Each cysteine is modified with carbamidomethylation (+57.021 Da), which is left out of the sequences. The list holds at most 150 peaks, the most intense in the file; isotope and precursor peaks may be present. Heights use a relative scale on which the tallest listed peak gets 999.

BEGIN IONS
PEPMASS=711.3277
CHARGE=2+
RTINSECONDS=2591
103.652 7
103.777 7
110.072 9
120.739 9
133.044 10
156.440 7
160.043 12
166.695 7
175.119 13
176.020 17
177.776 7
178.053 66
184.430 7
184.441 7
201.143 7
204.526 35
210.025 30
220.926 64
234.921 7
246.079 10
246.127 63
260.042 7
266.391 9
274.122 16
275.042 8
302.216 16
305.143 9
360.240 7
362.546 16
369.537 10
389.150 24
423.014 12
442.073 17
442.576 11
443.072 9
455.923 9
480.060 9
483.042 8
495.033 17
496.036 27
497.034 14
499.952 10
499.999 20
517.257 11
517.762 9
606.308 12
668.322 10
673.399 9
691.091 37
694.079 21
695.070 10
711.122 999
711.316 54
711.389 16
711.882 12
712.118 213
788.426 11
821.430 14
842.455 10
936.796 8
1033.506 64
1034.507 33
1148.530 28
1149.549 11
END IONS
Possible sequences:
1. CLDPDQQNLYR [90%]
Modified residues: only the fixed ones
Intensity explained: 13%
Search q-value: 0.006
Stretches of unproven order: C1-L2, P4-D5, Q6-Y10
Annotation: 1033.506 [y8] | 246.127 [a2] | 1034.507 [y8 13C] | 1148.530 [y9] | 389.150 [b3] | 274.122 [b2] | 821.430 [y6] | 175.119 [y1] | 517.257 [y8 2+] | 133.044 [a1] | 517.762 [y8 2+ 13C]

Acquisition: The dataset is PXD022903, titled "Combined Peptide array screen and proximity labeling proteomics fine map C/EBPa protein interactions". Organism of origin: Homo sapiens. Sample details: strain: NB4; material: cells; extract: neutravidin pulldown of biotinylated proteins; method: BioID, label-free DDA, Q Exactive HF-X. Protease used: trypsin. Tandem mass spectra were obtained by HCD.